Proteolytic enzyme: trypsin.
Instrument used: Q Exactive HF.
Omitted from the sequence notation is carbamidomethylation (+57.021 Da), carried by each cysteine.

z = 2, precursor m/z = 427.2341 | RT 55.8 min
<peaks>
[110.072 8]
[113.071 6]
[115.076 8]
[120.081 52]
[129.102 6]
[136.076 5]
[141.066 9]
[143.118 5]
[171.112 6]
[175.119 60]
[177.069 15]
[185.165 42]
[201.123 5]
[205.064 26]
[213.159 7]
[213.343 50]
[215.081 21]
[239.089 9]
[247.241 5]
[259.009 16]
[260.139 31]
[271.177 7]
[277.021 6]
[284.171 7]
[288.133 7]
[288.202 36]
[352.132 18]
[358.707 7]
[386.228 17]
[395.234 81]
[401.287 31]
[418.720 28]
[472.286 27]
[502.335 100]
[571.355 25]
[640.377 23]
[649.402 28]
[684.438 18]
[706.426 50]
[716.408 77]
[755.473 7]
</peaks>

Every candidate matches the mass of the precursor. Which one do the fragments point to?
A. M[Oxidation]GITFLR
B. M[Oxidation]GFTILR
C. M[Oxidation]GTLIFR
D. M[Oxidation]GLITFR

The answer is M[Oxidation]GFTILR, option B. Compare the matched b and y ions: 5 for A, 8 for B, 4 for C and 4 for D.

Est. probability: 0.99
Explained peaks:
175.119,y1
288.202,y2
401.287,y3
502.335,y4
649.402,y5
706.426,y6
205.064,b2
352.132,b3
271.177,y2-NH3
141.066,b2-CH4SO
288.133,b3-CH4SO
177.069,a2
395.234,prec-CH4SO++
418.720,prec-NH3++
120.081,immonium F